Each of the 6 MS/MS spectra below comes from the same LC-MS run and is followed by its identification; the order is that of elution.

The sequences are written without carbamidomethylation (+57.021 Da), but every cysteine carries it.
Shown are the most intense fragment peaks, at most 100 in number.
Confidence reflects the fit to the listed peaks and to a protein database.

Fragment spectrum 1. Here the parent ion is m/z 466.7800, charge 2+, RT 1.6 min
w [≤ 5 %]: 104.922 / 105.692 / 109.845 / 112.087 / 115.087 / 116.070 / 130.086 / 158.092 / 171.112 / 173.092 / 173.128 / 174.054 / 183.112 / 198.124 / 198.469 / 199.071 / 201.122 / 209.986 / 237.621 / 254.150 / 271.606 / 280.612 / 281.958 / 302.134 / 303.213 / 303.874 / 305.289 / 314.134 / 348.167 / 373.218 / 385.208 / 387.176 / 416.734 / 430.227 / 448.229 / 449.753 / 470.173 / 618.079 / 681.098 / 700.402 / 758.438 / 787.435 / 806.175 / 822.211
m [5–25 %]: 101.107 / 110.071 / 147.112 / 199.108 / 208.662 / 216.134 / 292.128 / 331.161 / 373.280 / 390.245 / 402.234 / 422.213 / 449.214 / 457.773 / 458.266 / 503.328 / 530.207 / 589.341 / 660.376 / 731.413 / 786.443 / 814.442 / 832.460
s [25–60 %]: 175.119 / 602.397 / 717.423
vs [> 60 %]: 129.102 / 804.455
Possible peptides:
#1 KSDVISKR, 0.99
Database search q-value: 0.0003
Neutral mass: 931.545 Da
Ion assignments:
m/z 804.46: y7
m/z 175.12: y1
m/z 717.42: y6
m/z 602.40: y5
m/z 503.33: y4
m/z 458.27: p-NH3^2
m/z 390.25: y3
m/z 786.44: y7-H2O
m/z 402.23: a4
m/z 331.16: b3
m/z 216.13: b2
m/z 457.77: p-H2O^2
m/z 199.11: b2-NH3
m/z 101.11: a1
m/z 198.12: b2-H2O
m/z 158.09: y1-NH3
m/z 314.13: b3-NH3
m/z 430.23: b4
m/z 303.21: y2
m/z 302.13: int. SDV
m/z 787.44: y7-NH3
m/z 758.44: b7
m/z 700.40: y6-NH3
m/z 373.22: y3-NH3
m/z 112.09: Imm-R-NH3
Probably co-isolated: VTAAGQTKR, 2+, precursor 466.27. Ions: b2 201.12, y5 589.34, y6 660.38, y7 731.41, y8 832.46

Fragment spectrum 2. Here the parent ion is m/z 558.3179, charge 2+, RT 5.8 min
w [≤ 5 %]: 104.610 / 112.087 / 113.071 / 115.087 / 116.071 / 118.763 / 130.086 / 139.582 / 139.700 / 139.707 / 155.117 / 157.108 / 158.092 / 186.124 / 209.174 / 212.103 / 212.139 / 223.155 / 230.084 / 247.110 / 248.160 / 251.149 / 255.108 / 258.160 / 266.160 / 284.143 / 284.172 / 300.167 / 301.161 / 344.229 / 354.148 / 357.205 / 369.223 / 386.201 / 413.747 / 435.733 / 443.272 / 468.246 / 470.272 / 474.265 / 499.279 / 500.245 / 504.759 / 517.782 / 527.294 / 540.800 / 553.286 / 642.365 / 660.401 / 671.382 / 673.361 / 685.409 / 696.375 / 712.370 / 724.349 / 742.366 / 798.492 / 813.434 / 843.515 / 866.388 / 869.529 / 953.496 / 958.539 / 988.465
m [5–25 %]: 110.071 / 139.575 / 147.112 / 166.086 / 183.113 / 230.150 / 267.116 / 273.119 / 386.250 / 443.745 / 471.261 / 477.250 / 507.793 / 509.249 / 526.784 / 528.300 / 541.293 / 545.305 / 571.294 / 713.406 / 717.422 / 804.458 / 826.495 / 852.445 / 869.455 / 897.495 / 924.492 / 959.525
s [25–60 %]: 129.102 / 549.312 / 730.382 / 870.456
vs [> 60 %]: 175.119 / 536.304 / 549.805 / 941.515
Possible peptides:
#1 TKRGQAALDR, 0.99
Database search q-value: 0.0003
Neutral mass: 1114.621 Da
Ion assignments:
m/z 175.12: y1
m/z 941.52: b9
m/z 549.81: p-NH3^2
m/z 730.38: y7
m/z 549.31: p-H2O^2
m/z 869.46: y8-NH3
m/z 443.75: y8^2
m/z 713.41: b7
m/z 471.26: b9^2
m/z 386.25: b3
m/z 230.15: b2
m/z 273.12: y2-NH3
m/z 507.79: y9^2
m/z 826.50: b8
m/z 924.49: b9-NH3
m/z 545.31: y5
m/z 112.09: Imm-R-NH3
m/z 158.09: y1-NH3
m/z 499.28: y9-NH3^2
m/z 642.37: b6
m/z 474.27: y4
m/z 798.49: a8
m/z 357.21: b7^2
m/z 212.14: b2-H2O
m/z 712.37: y7-H2O
m/z 413.75: b8^2
m/z 157.11: y1-H2O
m/z 386.20: y3-NH3
m/z 673.36: y6
m/z 685.41: a7
m/z 696.38: b7-NH3
m/z 443.27: b4
m/z 527.29: y5-H2O
m/z 369.22: b3-NH3

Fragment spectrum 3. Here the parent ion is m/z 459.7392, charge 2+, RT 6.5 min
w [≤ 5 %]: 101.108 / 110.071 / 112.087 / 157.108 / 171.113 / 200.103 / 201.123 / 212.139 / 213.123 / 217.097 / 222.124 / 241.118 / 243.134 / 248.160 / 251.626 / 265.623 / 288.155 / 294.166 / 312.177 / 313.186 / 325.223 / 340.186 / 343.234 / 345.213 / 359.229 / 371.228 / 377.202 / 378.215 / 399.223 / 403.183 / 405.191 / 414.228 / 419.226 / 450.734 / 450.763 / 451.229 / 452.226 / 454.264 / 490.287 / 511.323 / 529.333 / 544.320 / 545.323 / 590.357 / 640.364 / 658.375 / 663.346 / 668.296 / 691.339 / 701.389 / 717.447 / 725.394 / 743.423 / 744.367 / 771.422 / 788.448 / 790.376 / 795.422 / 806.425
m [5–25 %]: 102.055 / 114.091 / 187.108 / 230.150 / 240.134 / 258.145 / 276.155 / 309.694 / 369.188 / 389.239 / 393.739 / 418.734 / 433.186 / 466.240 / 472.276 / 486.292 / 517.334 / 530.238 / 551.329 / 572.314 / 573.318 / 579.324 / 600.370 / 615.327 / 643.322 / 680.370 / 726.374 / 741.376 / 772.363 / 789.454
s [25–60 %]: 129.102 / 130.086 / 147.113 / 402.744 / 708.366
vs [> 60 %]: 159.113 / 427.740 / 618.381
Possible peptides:
#1 RM(+15.99)EPLEK, 0.98
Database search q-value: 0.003
Neutral mass: 917.464 Da
Ion assignments:
m/z 427.74: p-CH4SO^2
m/z 129.10: y1-H2O
m/z 147.11: y1
m/z 130.09: y1-NH3
m/z 708.37: b6-CH4SO
m/z 258.15: y2-H2O
m/z 579.32: b5-CH4SO
m/z 643.32: b5
m/z 433.19: b3
m/z 772.36: b6
m/z 276.16: y2
m/z 389.24: y3
m/z 102.06: Imm-E
m/z 615.33: a5
m/z 369.19: b3-CH4SO
m/z 486.29: y4
m/z 530.24: b4
m/z 466.24: b4-CH4SO
m/z 744.37: a6
m/z 265.62: b4^2
m/z 405.19: a3
m/z 112.09: Imm-R-NH3
m/z 101.11: Imm-K
m/z 340.19: int. EPL
m/z 450.73: p-H2O^2
m/z 371.23: y3-H2O
m/z 451.23: p-NH3^2

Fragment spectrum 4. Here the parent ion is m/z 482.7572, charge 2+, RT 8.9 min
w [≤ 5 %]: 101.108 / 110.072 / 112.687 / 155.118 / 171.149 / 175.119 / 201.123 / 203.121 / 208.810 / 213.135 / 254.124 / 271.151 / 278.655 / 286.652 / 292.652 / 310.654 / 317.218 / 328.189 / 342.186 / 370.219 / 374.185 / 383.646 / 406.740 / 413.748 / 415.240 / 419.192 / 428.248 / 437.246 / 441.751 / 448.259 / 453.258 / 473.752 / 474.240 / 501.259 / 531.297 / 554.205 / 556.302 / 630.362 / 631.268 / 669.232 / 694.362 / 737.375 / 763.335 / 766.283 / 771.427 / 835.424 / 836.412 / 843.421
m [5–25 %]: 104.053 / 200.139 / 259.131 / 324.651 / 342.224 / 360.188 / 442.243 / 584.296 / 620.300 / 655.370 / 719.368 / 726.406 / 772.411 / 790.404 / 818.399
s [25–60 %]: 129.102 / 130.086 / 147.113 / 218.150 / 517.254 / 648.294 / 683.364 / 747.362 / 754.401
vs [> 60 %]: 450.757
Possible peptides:
#1 NRVM(+15.99)MVAK, 0.95
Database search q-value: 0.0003
Neutral mass: 963.500 Da
Ion assignments:
m/z 450.76: p-CH4SO^2
m/z 129.10: y1-H2O
m/z 648.29: b5
m/z 147.11: y1
m/z 218.15: y2
m/z 683.36: b6-CH4SO
m/z 754.40: b7-CH4SO
m/z 130.09: y1-NH3
m/z 517.25: b4
m/z 747.36: b6
m/z 719.37: a6
m/z 818.40: b7
m/z 584.30: b5-CH4SO
m/z 259.13: b4^2
m/z 790.40: a7
m/z 104.05: Imm-M
m/z 342.22: a3
m/z 620.30: a5
m/z 200.14: y2-H2O
m/z 324.65: b5^2
m/z 370.22: b3
m/z 474.24: p-NH3^2
m/z 271.15: b2
m/z 254.12: b2-NH3
m/z 317.22: y3
m/z 453.26: b4-CH4SO
m/z 201.12: y2-NH3
m/z 694.36: y6
m/z 630.36: y6-CH4SO
m/z 374.19: b6^2
m/z 448.26: y4
m/z 101.11: Imm-K
m/z 631.27: b5-NH3
m/z 531.30: y5-CH4SO
m/z 473.75: p-H2O^2

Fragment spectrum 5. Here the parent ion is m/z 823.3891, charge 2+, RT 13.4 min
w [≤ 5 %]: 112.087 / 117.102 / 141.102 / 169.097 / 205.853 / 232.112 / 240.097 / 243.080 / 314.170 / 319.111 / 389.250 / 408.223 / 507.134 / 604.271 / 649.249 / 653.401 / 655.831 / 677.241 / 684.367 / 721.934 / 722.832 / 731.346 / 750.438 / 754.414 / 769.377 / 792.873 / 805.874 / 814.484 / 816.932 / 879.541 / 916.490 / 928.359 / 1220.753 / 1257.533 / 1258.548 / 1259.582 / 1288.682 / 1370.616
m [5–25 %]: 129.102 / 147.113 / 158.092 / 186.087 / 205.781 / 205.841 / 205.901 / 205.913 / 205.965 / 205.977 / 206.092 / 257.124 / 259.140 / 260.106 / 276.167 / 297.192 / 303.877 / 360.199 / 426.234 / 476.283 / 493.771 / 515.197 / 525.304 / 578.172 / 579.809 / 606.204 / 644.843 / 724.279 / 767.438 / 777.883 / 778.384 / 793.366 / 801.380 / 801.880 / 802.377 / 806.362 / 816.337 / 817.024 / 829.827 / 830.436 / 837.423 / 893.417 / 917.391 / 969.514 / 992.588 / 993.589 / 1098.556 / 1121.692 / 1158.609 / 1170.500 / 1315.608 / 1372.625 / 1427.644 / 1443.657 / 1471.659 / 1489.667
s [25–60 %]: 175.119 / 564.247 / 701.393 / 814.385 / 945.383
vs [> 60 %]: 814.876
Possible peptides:
#1 NAAGGCEREPQSLTR, 0.99
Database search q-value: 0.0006
Neutral mass: 1644.764 Da
Ion assignments:
m/z 814.88: p-NH3^2
m/z 701.39: y6
m/z 175.12: y1
m/z 945.38: b9
m/z 814.39: p-H2O^2
m/z 186.09: b2
m/z 1372.63: y12-NH3
m/z 158.09: a2
m/z 493.77: y8^2
m/z 830.44: y7
m/z 1471.66: b14
m/z 1443.66: y13-NH3
m/z 917.39: a9
m/z 257.12: b3
m/z 426.23: int. PQSL
m/z 259.14: y2-NH3
m/z 816.34: b8
m/z 1315.61: y11-NH3
m/z 276.17: y2
m/z 969.51: y8-NH3
m/z 1098.56: y9-NH3
m/z 1170.50: b11
m/z 476.28: y4
m/z 1370.62: b13
m/z 684.37: y6-NH3
m/z 240.10: b3-NH3
m/z 928.36: b9-NH3
m/z 112.09: Imm-R-NH3
m/z 1257.53: b12
m/z 389.25: y3

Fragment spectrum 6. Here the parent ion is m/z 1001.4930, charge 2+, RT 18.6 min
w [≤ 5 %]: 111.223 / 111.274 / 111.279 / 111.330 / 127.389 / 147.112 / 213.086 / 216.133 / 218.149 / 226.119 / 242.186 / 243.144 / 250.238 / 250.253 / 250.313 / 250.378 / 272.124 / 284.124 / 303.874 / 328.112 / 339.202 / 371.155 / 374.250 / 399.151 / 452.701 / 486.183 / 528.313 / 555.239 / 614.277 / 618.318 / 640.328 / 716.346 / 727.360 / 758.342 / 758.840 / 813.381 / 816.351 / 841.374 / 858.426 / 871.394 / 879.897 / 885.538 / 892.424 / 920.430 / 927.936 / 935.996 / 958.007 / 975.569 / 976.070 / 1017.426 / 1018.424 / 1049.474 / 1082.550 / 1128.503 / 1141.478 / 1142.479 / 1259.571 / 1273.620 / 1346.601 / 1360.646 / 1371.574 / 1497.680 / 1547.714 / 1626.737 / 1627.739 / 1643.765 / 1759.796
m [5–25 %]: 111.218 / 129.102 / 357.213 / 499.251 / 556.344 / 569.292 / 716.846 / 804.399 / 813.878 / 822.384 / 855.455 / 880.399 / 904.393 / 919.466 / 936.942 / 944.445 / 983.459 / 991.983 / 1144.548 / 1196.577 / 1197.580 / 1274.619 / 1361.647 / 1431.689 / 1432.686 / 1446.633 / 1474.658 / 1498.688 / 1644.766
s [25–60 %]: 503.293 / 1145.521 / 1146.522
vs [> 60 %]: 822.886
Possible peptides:
#1 SVNKVGASDPSDSSDPQIAK, 0.90
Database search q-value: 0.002
Neutral mass: 2000.971 Da
Ion assignments:
m/z 129.10: y1-H2O
m/z 556.34: y5
m/z 1144.55: y11
m/z 1474.66: y15
m/z 1446.63: b15
m/z 528.31: b5
m/z 284.12: b3-NH3
m/z 858.43: b9
m/z 614.28: b13-NH3^2
m/z 1346.60: y13
m/z 218.15: y2
m/z 1259.57: y12
m/z 147.11: y1

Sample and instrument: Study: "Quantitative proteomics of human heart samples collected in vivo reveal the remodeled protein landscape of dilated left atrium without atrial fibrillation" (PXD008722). Organism of origin: Homo sapiens. Proteins were proteolysed with trypsin. Measured on Q Exactive (HCD).